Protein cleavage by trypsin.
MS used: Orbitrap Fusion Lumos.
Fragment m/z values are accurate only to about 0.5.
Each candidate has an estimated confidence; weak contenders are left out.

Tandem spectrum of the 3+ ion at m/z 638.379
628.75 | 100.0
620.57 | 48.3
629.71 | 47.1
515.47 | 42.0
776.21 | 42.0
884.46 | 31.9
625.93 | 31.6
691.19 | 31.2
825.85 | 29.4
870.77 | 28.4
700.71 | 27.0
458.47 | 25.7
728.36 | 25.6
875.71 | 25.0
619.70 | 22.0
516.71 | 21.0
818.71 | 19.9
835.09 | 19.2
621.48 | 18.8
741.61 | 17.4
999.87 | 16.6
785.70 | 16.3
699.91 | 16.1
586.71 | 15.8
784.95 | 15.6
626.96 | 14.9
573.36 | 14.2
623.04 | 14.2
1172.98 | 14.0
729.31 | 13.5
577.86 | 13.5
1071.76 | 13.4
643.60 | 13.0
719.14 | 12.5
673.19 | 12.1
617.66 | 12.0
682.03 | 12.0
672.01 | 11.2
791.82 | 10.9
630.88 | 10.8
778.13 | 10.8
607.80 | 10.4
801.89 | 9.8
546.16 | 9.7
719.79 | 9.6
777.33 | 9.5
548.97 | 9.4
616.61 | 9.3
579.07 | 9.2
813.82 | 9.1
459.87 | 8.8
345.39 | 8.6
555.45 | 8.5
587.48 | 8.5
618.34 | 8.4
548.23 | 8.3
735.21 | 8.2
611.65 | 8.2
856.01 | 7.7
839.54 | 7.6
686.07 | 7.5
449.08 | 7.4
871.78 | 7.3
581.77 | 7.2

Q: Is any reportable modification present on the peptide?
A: Nope.

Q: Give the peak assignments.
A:
- y3, 345.39
- b8-H2O++, 449.08
- y4, 458.47
- y5, 515.47
- y11++, 607.80
- y6, 628.75
- y6 isotope, 629.71
- b11++, 643.60
- b12-H2O++, 691.19
- b12++, 699.91
- y7, 741.61
- b14-H2O++, 776.21
- y8, 870.77
- y8 isotope, 871.78
- b16++, 884.46
- y9, 999.87

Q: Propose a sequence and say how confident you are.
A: DKELTITLEELIGIVVK
How sure: almost certain

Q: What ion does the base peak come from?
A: At m/z 628.75 the ion is y6, which denotes the last 6 residues (IGIVVK), charge 1+.